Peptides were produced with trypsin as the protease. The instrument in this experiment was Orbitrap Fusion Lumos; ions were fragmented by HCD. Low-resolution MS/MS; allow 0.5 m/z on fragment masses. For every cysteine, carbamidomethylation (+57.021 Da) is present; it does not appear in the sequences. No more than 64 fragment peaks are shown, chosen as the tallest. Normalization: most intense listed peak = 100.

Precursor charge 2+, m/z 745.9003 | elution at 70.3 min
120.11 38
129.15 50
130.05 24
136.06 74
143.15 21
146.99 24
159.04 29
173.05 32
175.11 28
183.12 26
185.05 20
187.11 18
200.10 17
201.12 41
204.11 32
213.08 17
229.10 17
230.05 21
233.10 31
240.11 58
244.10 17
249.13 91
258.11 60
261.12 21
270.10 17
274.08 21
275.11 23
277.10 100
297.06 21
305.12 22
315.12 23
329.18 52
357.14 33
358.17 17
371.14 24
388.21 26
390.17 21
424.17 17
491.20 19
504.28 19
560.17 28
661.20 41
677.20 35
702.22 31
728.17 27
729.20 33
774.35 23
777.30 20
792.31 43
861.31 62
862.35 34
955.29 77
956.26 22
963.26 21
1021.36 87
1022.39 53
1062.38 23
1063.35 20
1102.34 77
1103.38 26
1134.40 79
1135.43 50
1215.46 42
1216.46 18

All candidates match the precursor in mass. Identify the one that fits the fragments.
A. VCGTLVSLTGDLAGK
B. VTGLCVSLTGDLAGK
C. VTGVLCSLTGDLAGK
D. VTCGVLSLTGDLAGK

Candidate C, VTGVLCSLTGDLAGK. Ion types: b and y; matched: 10 for A, 13 for B, 15 for C and 11 for D.

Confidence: almost certain, 99%
Ion assignments: {"146.99": "y1 +K", "204.11": "y2 +G", "275.11": "y3 +A", "388.21": "y4 +L", "560.17": "y6 +GD", "661.20": "y7 +T", "774.35": "y8 +L", "861.31": "y9 +S", "1021.36": "y10 +C", "1134.40": "y11 +L", "201.12": "b2 +VT", "258.11": "b3 +G", "357.14": "b4 +V", "187.11": "y2-NH3", "371.14": "y4-NH3", "183.12": "b2-H2O", "240.11": "b3-H2O", "173.05": "a2", "230.05": "a3", "862.35": "y9 13C", "1022.39": "y10 13C", "1135.43": "y11 13C"}